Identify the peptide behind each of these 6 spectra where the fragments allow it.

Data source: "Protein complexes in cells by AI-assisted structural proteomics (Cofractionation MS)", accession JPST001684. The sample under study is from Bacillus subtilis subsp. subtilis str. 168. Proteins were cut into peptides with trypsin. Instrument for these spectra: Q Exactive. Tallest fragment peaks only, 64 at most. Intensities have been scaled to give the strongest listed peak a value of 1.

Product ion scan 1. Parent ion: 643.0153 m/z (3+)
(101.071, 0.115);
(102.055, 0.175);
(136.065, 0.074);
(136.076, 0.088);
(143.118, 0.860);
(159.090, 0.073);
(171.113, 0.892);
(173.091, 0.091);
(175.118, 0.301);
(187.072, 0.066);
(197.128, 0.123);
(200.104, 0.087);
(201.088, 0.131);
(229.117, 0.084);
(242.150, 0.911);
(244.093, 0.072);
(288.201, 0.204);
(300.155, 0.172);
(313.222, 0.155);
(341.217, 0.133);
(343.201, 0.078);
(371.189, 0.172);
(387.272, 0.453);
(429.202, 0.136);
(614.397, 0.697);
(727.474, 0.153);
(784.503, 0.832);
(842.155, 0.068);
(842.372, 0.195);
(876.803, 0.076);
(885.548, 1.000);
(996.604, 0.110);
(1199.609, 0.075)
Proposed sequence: no confident match

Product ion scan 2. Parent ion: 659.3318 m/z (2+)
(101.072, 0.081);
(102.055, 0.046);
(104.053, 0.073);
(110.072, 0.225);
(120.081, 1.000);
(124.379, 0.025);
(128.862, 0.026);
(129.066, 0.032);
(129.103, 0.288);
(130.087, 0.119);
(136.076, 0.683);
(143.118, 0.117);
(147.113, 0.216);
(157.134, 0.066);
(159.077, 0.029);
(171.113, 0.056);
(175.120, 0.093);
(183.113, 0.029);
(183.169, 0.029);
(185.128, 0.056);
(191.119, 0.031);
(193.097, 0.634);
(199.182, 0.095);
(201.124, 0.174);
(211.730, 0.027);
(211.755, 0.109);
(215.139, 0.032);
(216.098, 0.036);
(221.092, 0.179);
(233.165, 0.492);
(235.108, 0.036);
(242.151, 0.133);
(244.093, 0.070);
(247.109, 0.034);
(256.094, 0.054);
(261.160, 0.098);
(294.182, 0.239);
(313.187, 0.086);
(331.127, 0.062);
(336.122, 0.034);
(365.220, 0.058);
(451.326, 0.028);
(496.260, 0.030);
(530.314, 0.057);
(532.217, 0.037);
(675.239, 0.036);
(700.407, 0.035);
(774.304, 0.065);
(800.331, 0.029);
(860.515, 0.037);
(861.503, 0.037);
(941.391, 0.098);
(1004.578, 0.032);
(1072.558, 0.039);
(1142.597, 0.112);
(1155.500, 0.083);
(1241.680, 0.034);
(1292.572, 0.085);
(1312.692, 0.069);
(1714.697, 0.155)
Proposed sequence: not identified

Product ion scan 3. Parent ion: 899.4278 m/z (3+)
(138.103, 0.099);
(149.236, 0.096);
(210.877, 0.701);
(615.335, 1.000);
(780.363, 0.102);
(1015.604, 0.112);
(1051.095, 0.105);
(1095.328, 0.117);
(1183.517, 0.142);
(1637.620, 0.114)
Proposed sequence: M(ox)NDYQKRLPSIGHGYASM(ox)PHSFK 0.60
Ion assignments:
(138.103, 0.099) (n/a);
(149.236, 0.096) (n/a);
(210.877, 0.701) (n/a);
(615.335, 1.000) (y(5));
(780.363, 0.102) (n/a);
(1015.604, 0.112) (n/a);
(1051.095, 0.105) (n/a);
(1095.328, 0.117) (n/a);
(1183.517, 0.142) (n/a);
(1637.620, 0.114) (n/a)

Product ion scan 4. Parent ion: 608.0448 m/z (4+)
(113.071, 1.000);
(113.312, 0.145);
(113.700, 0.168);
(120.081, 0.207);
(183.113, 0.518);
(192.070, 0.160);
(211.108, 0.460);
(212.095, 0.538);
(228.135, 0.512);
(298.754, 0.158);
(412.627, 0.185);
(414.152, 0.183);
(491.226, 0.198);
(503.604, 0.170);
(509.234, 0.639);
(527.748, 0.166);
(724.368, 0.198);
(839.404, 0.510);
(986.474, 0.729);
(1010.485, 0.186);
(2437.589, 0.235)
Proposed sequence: unknown

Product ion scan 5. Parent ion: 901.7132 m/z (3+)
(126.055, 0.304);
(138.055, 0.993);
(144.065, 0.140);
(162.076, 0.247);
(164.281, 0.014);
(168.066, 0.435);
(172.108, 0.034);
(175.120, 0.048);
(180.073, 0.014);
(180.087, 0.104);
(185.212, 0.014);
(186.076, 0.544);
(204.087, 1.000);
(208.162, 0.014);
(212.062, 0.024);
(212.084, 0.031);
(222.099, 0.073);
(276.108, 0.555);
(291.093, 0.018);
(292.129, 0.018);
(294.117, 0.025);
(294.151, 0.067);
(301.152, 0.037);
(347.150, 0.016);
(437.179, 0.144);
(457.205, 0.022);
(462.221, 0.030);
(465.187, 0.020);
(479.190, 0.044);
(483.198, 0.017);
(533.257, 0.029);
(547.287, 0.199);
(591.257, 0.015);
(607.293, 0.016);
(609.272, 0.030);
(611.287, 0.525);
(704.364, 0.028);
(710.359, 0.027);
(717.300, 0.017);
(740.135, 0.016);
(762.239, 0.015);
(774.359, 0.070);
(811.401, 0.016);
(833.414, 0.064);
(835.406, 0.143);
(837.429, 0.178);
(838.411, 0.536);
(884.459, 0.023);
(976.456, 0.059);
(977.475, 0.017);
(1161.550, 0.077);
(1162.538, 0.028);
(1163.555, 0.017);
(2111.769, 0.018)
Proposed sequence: unknown

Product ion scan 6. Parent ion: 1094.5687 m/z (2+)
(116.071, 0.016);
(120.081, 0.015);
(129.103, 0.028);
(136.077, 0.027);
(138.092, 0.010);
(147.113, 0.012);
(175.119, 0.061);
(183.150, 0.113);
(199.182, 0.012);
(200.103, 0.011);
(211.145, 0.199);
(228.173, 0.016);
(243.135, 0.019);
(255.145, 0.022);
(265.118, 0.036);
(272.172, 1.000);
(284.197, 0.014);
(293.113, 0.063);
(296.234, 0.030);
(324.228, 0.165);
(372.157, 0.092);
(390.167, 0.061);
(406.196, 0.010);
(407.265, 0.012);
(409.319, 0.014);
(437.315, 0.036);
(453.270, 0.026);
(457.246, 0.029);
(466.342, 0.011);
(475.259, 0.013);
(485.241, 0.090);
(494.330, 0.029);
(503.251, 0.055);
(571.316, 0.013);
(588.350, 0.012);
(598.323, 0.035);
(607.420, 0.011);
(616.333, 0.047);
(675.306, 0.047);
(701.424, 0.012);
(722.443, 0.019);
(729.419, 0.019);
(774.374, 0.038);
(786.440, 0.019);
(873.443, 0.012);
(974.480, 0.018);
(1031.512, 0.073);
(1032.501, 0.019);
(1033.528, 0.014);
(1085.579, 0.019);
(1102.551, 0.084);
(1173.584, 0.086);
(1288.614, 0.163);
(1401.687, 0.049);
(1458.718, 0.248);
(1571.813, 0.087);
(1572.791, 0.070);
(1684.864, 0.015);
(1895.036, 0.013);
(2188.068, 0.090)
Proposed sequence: unassigned